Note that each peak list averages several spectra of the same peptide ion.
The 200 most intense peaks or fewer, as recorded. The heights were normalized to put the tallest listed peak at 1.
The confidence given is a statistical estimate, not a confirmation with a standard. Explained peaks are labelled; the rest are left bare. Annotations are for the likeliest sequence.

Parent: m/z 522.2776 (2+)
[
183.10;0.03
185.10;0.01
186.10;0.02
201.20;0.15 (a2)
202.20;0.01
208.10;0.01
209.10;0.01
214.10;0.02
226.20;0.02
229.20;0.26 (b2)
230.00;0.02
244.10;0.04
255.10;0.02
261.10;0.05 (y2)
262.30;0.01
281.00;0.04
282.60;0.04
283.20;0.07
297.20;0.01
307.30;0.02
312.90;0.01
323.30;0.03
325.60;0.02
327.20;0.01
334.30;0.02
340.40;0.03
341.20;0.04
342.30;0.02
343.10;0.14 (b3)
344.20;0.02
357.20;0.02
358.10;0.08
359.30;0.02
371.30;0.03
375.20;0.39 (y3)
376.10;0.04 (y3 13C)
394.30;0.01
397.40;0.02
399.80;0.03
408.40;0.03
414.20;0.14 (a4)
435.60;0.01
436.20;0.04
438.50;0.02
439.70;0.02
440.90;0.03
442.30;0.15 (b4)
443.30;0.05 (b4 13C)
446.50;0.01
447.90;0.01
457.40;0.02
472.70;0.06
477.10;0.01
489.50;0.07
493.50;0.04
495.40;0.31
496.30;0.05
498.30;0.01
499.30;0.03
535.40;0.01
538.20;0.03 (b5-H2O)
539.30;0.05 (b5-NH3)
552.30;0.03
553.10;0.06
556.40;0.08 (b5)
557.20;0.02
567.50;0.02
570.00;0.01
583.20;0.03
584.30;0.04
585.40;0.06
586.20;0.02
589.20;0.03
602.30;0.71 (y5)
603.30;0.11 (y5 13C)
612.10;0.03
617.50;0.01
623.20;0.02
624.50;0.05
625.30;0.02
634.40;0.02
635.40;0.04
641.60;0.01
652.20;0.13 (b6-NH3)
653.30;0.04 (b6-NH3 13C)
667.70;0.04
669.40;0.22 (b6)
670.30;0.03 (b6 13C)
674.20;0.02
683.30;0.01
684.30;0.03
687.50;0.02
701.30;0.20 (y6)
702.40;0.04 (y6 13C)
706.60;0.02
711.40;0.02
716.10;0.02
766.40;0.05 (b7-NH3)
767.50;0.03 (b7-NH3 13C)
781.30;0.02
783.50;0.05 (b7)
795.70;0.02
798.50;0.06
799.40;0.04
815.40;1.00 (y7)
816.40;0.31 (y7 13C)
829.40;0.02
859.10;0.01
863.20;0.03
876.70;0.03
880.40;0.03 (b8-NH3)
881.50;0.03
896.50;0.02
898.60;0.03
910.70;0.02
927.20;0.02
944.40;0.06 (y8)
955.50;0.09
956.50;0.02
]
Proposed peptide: VENVNINNK [secure]
Modifications: none
Chemical formula: C43H74N14O16
Theoretical neutral mass: 1042.5407 Da
Explained intensity: 62%
Bond coverage: 7 of 8
From protein: Putative nucleosome assembly protein C364.06 (SPCC364.06, O59797)
Location: 2-10
Stretches of unproven order: N8-K9

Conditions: Sampled organism(s): Schizosaccharomyces pombe. MS2 fragmentation method: CID. Fragment m/z values are accurate only to about 0.5.